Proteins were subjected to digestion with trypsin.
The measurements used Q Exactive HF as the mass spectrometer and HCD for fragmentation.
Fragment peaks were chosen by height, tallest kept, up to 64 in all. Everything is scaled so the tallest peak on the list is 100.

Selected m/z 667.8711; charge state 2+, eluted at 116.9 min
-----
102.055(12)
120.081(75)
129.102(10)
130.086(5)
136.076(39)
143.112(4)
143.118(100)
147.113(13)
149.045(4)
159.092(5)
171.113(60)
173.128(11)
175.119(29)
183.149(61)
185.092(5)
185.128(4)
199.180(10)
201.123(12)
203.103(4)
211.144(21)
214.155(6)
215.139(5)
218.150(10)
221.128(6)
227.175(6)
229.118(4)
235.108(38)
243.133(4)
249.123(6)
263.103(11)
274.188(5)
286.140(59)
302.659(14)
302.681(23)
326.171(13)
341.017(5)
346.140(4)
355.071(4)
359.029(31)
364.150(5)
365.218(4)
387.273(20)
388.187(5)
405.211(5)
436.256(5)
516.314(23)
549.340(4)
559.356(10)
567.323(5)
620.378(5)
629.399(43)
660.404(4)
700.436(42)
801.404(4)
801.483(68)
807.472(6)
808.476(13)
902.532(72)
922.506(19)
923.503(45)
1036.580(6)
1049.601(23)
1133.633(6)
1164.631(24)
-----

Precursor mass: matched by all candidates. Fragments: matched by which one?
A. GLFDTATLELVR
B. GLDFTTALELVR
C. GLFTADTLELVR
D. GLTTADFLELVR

Option B, GLDFTTALELVR.

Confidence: confident
Annotated peaks:
102.06  Imm-E
120.08  Imm-F
143.12  a2
171.11  b2
175.12  y1
185.09  int(TT-H2O)
185.13  int(AL)
201.12  int(LD-CO)
203.10  int(TT)
215.14  int(LE-CO)
221.13  int(FT-CO)
229.12  int(LD)
235.11  int(DF-CO)
243.13  int(LE)
249.12  int(FT)
263.10  int(DF)
274.19  y2
286.14  b3
346.14  int(DFT-H2O)
364.15  int(DFT)
387.27  y3
516.31  y4
629.40  y5
700.44  y6
801.48  y7
902.53  y8
1049.60  y9
1164.63  y10